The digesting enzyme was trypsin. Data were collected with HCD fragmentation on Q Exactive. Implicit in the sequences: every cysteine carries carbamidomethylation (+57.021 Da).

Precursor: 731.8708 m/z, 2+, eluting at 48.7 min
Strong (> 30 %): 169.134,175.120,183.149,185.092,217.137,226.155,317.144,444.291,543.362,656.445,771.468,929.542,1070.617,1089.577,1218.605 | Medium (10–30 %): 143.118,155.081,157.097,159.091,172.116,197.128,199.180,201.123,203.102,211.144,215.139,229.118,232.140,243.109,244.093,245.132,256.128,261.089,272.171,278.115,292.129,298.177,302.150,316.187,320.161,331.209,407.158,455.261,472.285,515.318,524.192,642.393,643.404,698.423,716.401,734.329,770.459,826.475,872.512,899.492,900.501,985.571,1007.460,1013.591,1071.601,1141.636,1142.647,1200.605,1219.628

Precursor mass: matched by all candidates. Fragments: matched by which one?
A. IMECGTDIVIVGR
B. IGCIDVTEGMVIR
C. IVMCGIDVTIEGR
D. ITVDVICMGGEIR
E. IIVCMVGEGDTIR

A
Totals of matched b and y ions: 12 for A, 1 for B, 2 for C, 2 for D and 1 for E.

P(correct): 0.99
Fragment matches: 217.14 a_2; 929.54 y_9; 1089.58 y_10; 1218.61 y_11; 771.47 y_7; 656.45 y_6; 543.36 y_5; 175.12 y_1; 444.29 y_4; 232.14 y_2; 331.21 y_3; 245.13 b_2; 1200.61 y_11-H2O; 872.51 y_8